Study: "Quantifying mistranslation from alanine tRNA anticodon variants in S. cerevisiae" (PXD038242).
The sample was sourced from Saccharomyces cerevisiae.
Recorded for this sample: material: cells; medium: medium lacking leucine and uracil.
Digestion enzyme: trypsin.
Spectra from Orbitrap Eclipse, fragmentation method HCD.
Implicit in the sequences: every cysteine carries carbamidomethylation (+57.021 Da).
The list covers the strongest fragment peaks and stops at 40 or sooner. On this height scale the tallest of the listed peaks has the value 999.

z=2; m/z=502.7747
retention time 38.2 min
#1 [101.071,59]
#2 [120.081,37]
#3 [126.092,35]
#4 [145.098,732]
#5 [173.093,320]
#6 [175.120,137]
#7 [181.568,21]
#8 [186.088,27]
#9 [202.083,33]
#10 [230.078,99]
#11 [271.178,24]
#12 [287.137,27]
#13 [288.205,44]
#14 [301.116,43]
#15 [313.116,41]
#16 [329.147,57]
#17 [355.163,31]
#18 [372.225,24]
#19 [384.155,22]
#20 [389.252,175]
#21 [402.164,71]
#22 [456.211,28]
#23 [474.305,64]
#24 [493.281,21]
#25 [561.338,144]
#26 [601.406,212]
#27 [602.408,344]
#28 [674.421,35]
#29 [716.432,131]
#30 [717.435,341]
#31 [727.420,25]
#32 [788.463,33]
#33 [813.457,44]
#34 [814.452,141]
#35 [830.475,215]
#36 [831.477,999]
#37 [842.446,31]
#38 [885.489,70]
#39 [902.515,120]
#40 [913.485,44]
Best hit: ESNLSSLVR
Reliability: strong
Close rivals: ESNLSSVLR (very weak)
Two adjacent residues could be the other way round.
Modified residues: none; Chemical formula: C41H73N13O16; Matched intensity: 9%; Bond coverage: 5 of 8; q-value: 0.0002; Protein: DNA replication licensing factor MCM2 (MCM2, P29469); Observed mass: 1003.535 Da; Order not fixed by the main ion series: E1-S2, S6-V8
Ion assignments for the leading candidate: y1 at 175.120, b3-H2O at 313.116, y4 at 474.305, y5 at 561.338, y6 at 674.421, y7 at 788.463